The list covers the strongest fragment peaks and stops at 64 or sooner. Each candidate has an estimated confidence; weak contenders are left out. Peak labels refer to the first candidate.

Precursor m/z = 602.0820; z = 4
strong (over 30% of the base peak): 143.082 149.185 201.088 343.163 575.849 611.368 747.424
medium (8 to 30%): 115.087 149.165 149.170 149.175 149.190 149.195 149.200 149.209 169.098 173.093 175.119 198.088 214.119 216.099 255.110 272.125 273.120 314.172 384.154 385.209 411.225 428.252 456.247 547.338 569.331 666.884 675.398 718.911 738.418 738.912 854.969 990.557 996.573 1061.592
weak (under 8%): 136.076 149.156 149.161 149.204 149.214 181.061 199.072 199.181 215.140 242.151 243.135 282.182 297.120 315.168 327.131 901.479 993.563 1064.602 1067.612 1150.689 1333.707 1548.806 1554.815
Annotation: 115.09 is a2 | 143.08 is b2 | 173.09 is internal AE-CO | 175.12 is y1 | 198.09 is internal QS-H2O | 201.09 is internal AE | 214.12 is b3 | 215.14 is internal TL | 216.10 is internal QS | 242.15 is internal LQ | 243.14 is internal EL | 255.11 is internal SQG-H2O | 272.13 is internal AAE | 273.12 is internal SQG | 314.17 is internal AEL | 315.17 is a4 | 343.16 is b4 | 385.21 is internal AAEL | 428.25 is a5 | 456.25 is b5 | 547.34 is y7(2+) | 569.33 is b6 | 575.85 is y8(2+) | 611.37 is y9(2+) | 666.88 is y10-NH3(2+) | 675.40 is y10(2+) | 718.91 is y11(2+) | 738.42 is y12-H2O(2+) | 738.91 is y12-NH3(2+) | 747.42 is y12(2+) | 854.97 is y14(2+) | 1150.69 is y8
Ranking: {"AAAELLQSQGSQAGGSQTLK[TMTpro]R": 0.99}
Modified residues: a TMTpro tag on K20
Calculated mass: 2404.2995 Da
Precursor mass error: -0.2 ppm
Matched intensity: 69%
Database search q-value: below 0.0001
Source protein: Septin-6 (Septin6, Q9R1T4)
Location: 401-421
Precursor neutral mass: 2404.299 Da
Order taken from the database: S8-Q9, G15-K20

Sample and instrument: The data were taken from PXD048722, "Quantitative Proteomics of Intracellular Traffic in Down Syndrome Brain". The sample under study is from Mus musculus. Cleavage enzyme: trypsin. Spectra from Orbitrap Fusion.